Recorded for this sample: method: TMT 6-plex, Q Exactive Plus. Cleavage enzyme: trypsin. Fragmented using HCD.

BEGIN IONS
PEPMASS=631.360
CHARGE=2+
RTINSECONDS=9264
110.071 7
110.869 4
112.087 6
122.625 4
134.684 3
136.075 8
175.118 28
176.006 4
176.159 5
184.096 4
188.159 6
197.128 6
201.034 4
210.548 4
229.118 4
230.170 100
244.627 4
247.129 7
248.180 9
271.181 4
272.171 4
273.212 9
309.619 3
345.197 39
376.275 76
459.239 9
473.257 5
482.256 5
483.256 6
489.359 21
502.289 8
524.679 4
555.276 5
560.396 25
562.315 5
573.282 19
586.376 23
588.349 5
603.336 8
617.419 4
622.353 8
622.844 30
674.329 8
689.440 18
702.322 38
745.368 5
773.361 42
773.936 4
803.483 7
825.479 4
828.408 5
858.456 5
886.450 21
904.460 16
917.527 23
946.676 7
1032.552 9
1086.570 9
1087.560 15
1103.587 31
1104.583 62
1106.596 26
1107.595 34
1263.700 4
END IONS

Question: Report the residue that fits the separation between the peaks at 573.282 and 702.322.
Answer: Delta = 129.040; match: glutamate (E) (residue mass 129.043).

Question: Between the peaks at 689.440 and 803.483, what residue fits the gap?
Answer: The step is 114.043; asparagine (N) has residue mass 114.043 and matches it.

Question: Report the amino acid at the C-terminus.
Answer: Lysine (K).

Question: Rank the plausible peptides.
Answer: [+229.1629]-N[+0.9840]NNEALK[+229.1629] (firm, 99%)

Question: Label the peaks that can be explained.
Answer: whole tag at 230.170, b1 at 345.197, y1 at 376.275, b2 at 459.239, y2 at 489.359, b3-H2O at 555.276, y3 at 560.396, b3 at 573.282, prec-H2O++ at 622.353, prec-NH3++ at 622.844, a4 at 674.329, y4 at 689.440, b4 at 702.322, a5 at 745.368, b5 at 773.361, y5 at 803.483, a6 at 858.456, b6 at 886.450, y6 at 917.527